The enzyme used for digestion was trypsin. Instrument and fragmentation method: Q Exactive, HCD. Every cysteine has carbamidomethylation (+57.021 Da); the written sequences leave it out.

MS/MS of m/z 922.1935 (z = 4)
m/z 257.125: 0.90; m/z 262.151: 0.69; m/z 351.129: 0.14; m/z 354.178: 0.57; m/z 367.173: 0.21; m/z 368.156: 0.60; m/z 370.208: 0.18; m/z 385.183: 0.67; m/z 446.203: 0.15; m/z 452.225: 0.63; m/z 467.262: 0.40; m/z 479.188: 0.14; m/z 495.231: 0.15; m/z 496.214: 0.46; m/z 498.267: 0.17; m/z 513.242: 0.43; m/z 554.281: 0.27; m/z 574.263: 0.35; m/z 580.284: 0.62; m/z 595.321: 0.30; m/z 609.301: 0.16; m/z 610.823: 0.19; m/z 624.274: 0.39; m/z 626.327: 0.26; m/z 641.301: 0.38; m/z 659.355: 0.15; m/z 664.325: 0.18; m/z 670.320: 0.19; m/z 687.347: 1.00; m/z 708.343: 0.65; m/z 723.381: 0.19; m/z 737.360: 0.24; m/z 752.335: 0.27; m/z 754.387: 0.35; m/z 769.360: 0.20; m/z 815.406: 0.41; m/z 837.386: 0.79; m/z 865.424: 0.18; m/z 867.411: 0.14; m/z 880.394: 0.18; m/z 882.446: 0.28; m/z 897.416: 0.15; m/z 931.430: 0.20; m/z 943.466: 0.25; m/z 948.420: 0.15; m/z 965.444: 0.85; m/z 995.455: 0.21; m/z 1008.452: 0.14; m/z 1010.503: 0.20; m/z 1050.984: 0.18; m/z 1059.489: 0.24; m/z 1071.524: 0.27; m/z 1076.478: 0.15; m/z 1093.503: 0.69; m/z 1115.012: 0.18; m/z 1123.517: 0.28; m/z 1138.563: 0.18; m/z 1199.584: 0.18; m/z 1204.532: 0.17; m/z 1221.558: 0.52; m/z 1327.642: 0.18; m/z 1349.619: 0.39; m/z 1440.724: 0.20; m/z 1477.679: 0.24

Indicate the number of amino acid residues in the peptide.
29 residues.

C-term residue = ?
Arginine, i.e. R.

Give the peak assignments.
262.151	y2 +SR
452.225	y3 +W(kyn)
580.284	y4 +Q
708.343	y5 +Q
837.386	y6 +E
965.444	y7 +Q
1093.503	y8 +Q
1221.558	y9 +Q
1349.619	y10 +Q
1477.679	y11 +Q
931.430	y14²⁺ +QQQ
995.455	y15²⁺ +Q
1059.489	y16²⁺ +Q
1123.517	y17²⁺ +Q
446.203	b4
574.263	b5 +Q
687.347	b6 +I
815.406	b7 +Q
943.466	b8 +Q
1071.524	b9 +Q
1199.584	b10 +Q
1327.642	b11 +Q
1440.724	b12 +L
948.420	y7-NH3
1076.478	y8-NH3
1204.532	y9-NH3
1050.984	y16-NH3²⁺
1115.012	y17-NH3²⁺
670.320	b6-NH3
659.355	a6
257.125	int(QQ)
354.178	int(PQQ)
370.208	int(QQI)
385.183	int(QQQ)
467.262	int(PQQI)
498.267	int(QQIQ)
513.242	int(QQQQ)
595.321	int(PQQIQ)
723.381	int(PQQIQQ)

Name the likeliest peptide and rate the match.
GYPQQIQQQQQLQQQQQQQQQQQEQQW(kyn)SR - 0.90

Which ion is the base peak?
The signal at m/z 687.347 corresponds to b6, namely the first 6 residues (GYPQQI), charge 1+.

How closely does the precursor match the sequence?
The calculated m/z equals 922.1917; accordingly, the error equals +1.9 ppm.